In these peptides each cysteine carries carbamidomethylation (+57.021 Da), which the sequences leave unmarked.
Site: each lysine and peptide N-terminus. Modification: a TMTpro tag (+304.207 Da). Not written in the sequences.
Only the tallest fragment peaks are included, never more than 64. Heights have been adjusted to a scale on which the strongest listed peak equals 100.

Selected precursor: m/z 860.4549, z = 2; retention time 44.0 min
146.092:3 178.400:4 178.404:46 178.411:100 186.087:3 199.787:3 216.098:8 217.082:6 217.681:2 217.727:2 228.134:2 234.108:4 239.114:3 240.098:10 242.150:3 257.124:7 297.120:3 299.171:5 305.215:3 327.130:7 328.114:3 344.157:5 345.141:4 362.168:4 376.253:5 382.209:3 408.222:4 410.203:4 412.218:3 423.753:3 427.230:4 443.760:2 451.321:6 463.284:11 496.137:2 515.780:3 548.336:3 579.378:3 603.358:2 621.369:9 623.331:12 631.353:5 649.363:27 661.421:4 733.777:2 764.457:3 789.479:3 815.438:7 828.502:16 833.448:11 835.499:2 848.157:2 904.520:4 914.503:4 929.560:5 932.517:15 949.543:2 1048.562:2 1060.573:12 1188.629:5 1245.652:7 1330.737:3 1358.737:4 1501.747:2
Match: ASWPSVQQGLQQS - 99%
Modifications: only the fixed ones | Formula: C69[13C]7H119N19[15N]2O24 | Explained intensity: 38% | Backbone bonds with an ion: 10 of 12 | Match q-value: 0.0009 | Organism: Homo sapiens | Order taken from the database: P4-S5, Q12-S13
Fragment ions: {"y2": 234.108, "y3": 362.168, "b1": 376.253, "b2": 463.284, "b3": 649.363, "b5": 833.448, "b6": 932.517, "b7": 1060.573, "b8": 1188.629, "b9": 1245.652, "b10": 1358.737, "y2-H2O": 216.098, "y2-NH3": 217.082, "y3-H2O": 344.157, "y3-NH3": 345.141, "b3-H2O": 631.353, "b5-H2O": 815.438, "b6-H2O": 914.503, "a3": 621.369, "a6": 904.520, "a10": 1330.737, "internal QGL": 299.171, "internal PSVQ": 412.218, "internal QQGL": 427.230, "whole tag": 305.215}

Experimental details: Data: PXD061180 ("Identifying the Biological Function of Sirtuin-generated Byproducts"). Sample source (organism): Homo sapiens. Recorded for this sample: strain: HCT116; material: cell lysate; extract: soluble fraction after 48-58 °C heat gradient; multiplexed treatments: water control, O-acetyl-ADP-ribose, ADP-ribose, nicotinamide, NAD, AMP (1 mM each). Peptides were produced with trypsin as the protease. Acquisition details: instrument Orbitrap Fusion Lumos, fragmentation HCD.